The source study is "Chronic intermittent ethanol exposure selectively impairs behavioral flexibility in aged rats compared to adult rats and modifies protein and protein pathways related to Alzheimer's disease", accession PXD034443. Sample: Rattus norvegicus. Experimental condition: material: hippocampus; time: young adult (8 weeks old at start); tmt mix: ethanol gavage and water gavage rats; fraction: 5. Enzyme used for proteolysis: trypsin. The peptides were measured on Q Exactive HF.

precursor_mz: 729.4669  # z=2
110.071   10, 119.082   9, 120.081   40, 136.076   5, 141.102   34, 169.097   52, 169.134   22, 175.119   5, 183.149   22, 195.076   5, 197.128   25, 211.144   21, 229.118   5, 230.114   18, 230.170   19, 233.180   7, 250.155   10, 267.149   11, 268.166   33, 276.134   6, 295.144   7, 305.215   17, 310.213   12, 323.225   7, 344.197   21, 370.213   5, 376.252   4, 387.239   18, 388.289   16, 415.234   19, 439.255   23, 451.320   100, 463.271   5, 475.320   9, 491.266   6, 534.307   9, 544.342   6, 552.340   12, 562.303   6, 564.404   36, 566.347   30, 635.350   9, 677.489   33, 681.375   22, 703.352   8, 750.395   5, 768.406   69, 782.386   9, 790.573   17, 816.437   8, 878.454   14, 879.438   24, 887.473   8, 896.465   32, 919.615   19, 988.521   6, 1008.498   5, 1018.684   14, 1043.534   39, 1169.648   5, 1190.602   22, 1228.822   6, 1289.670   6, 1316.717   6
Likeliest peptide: TQPIVEILLK(+304.21)
How sure: 99%
Competing matches: none close
Chemical formula: C62[13C]7H121N13[15N]2O18
Theoretical neutral mass: 1456.9190 Da
Error: +0.2 ppm
Backbone bonds with an ion: 7 of 9
Order taken from the database: T1-Q2, P3-I4
Fragment matches: y1 = 451.320, y2 = 564.404, y3 = 677.489, y4 = 790.573, y5 = 919.615, y6 = 1018.684, y8 = 1228.822, b2 = 230.114, int PIV = 310.213, int PIVE = 439.255, int PIVEI = 552.340, cleaved tag = 305.215